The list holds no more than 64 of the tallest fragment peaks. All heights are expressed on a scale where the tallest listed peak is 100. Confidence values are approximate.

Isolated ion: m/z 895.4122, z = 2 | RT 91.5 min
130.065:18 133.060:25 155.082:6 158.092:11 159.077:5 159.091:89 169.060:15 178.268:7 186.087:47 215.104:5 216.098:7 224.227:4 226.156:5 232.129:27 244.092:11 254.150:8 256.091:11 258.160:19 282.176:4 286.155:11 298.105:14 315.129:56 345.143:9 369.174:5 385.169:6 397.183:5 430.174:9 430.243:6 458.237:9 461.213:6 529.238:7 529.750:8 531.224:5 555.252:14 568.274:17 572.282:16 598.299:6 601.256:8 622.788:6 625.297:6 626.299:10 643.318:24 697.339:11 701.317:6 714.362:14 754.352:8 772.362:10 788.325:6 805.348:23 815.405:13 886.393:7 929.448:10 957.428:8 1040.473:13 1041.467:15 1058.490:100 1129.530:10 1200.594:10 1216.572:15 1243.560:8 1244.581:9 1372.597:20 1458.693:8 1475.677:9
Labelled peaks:
133.060 → y_1
155.082 → int. PG
158.092 → a_2
159.091 → W immonium
169.060 → b_2-NH3
186.087 → b_2
215.104 → y_2-NH3
216.098 → int. TN
232.129 → y_2
244.092 → int. NE
254.150 → int. PGV
258.160 → int. WV-CO
286.155 → int. WV
298.105 → b_3-NH3
315.129 → b_3
430.174 → int. NEW
458.237 → int. PGVGF
529.238 → y_4-H2O
568.274 → b_6
572.282 → int. PGVGFN
625.297 → b_7
754.352 → b_8-H2O
772.362 → b_8
886.393 → b_9
929.448 → a_10
957.428 → b_10
1129.530 → b_12
1243.560 → b_13
1372.597 → b_14
1458.693 → y_14-NH3
1475.677 → y_14
ID: NAEPGVGFNAATNEWVN
P(correct): 95%
Modified residues: none
Chemical formula: C78H112N22O27
Monoisotopic mass: 1788.8067 Da
Error: +1.7 ppm
Protein: Chaperonin GroEL (groEL, P63766)
Taxon: Staphylococcus aureus
Precursor neutral mass: 1788.810 Da
Cleavage: one end was not made by the enzyme
Order not shown by the fragments: N1-A2, P4-V6, A11-T12

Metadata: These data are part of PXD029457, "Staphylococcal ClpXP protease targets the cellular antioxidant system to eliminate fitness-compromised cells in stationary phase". The sample material stems from Staphylococcus aureus. The protease here was trypsin. Note that the instrument was Orbitrap Fusion Lumos.